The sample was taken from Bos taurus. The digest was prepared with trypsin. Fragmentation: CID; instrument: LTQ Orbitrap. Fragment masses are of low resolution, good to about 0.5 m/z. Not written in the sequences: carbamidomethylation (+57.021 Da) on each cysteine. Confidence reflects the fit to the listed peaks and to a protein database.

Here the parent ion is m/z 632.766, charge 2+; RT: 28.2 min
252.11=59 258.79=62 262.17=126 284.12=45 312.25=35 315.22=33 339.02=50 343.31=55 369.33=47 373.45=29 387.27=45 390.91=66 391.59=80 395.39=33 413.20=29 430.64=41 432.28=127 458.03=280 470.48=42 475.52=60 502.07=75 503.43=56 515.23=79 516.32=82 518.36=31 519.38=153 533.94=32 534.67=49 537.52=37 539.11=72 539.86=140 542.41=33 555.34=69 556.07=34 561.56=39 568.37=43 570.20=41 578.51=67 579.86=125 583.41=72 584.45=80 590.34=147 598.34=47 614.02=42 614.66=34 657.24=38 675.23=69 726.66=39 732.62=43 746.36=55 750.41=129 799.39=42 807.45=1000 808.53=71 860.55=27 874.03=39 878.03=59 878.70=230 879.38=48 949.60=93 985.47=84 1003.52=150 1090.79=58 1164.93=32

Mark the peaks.
| m/z | ion |
|---|---|
| 262.17 | y2 +SR |
| 519.38 | y4 +QE |
| 590.34 | y5 +A |
| 750.41 | y6 +C |
| 807.45 | y7 +G |
| 878.70 | y8 +A |
| 949.60 | y9 +A |
| 539.86 | y10++ +E |
| 387.27 | b4 |
| 458.03 | b5 +A |
| 515.23 | b6 +G |
| 675.23 | b7 +C |
| 746.36 | b8 +A |
| 1003.52 | b10 +QE |
| 860.55 | y8-H2O |
| 369.33 | b4-H2O |
| 657.24 | b7-H2O |
| 985.47 | b10-H2O |
| 808.53 | y7 isotope |

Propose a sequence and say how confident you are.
{"GEEAAGCAQESR": "confident"}

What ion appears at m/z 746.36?
Peak m/z 746.36 -> b8: the first 8 residues (GEEAAGCA), charge 1+.